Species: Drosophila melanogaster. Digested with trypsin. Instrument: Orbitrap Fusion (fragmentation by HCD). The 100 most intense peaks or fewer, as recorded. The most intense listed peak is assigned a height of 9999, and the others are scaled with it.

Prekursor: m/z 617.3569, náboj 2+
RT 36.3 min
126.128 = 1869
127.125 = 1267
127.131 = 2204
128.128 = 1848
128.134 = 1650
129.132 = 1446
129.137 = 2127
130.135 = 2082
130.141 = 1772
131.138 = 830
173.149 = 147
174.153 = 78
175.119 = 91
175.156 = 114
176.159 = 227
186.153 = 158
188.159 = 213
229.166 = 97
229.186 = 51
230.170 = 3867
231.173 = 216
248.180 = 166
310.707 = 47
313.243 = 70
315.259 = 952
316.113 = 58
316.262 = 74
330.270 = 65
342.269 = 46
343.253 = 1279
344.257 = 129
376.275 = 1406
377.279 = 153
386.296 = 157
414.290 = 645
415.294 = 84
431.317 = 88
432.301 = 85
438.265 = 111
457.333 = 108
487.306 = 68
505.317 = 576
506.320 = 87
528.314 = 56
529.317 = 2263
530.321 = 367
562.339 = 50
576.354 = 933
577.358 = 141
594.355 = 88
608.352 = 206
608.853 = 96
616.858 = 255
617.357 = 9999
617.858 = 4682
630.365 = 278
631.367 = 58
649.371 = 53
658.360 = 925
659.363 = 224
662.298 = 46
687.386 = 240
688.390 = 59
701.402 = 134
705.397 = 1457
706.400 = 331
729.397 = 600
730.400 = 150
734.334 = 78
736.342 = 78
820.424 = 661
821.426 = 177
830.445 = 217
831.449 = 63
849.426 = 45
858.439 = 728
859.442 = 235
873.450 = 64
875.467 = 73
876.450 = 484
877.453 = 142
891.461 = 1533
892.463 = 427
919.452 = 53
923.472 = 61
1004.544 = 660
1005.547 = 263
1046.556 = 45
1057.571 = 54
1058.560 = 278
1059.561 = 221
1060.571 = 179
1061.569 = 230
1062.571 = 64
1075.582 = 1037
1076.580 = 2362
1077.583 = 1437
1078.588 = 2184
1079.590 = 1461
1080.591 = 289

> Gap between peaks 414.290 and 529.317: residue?
The observed gap, 115.027, agrees with the residue mass of aspartate (D), 115.027.

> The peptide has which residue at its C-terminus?
K, that is, lysine.

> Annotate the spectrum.
126.13 = tag reporter; 127.13 = tag reporter; 127.13 = tag reporter; 128.13 = tag reporter; 128.13 = tag reporter; 129.13 = tag reporter; 129.14 = tag reporter; 130.14 = tag reporter; 130.14 = tag reporter; 131.14 = tag reporter; 230.17 = intact tag; 231.17 = intact tag M+1; 315.26 = a1; 316.11 = int. ADE; 316.26 = a1 M+1; 343.25 = b1; 344.26 = b1 M+1; 376.28 = y1; 377.28 = y1 M+1; 386.30 = a2; 414.29 = b2; 415.29 = b2 M+1; 487.31 = y2-H2O; 505.32 = y2; 506.32 = y2 M+1; 529.32 = b3; 530.32 = b3 M+1; 576.35 = y3; 577.36 = y3 M+1; 608.35 = precursor-H2O^2; 608.85 = precursor-H2O^2 M+1; 617.36 = precursor^2; 617.86 = precursor^2 M+1; 630.37 = a4; 631.37 = a4 M+1; 658.36 = b4; 659.36 = b4 M+1; 687.39 = y4-H2O; 688.39 = y4-H2O M+1; 701.40 = a5; 705.40 = y4; 706.40 = y4 M+1; 729.40 = b5; 730.40 = b5 M+1; 820.42 = y5; 821.43 = y5 M+1; 830.45 = a6; 831.45 = a6 M+1; 858.44 = b6; 859.44 = b6 M+1; 873.45 = y6-H2O; 891.46 = y6; 892.46 = y6 M+1

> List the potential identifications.
(+229.16)-LADEAEK(+229.16) - confident, 99%